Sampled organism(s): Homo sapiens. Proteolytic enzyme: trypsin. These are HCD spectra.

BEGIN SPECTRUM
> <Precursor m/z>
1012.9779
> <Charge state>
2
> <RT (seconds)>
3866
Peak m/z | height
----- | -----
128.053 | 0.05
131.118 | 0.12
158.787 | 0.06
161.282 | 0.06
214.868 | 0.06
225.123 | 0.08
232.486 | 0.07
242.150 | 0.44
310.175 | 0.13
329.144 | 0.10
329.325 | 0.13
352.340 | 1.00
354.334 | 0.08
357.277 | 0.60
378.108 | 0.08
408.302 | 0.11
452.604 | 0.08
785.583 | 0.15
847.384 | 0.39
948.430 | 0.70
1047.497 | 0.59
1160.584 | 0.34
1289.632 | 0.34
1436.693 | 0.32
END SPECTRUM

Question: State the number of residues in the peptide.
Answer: 17 amino acid residues.

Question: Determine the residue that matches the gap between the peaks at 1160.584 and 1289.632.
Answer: Peak-to-peak difference 129.048; matches glutamate (E), residue mass 129.043.

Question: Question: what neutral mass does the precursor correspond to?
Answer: Mass (neutral) 2023.941 Da, computed as (m/z − 1.00728) × 2.

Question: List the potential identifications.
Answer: LQEAM[+15.9949]FELVTSEASYYK
How sure: 0.99
Other candidates: none in contention

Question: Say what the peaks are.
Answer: 225.12 is b2-NH3, 242.15 is b2, 310.18 is y2, 329.14 is int QEA, 847.38 is y7, 948.43 is y8, 1047.50 is y9, 1160.58 is y10, 1289.63 is y11, 1436.69 is y12

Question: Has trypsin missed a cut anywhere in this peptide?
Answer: It has none.

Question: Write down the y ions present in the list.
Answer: y2, y7, y8, y9, y10, y11 and y12.

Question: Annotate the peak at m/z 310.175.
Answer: m/z 310.175 = y2; the last 2 residues (YK), charge 1+.

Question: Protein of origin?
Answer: Ephexin-1 (NGEF, Q8N5V2), residues 274 to 290.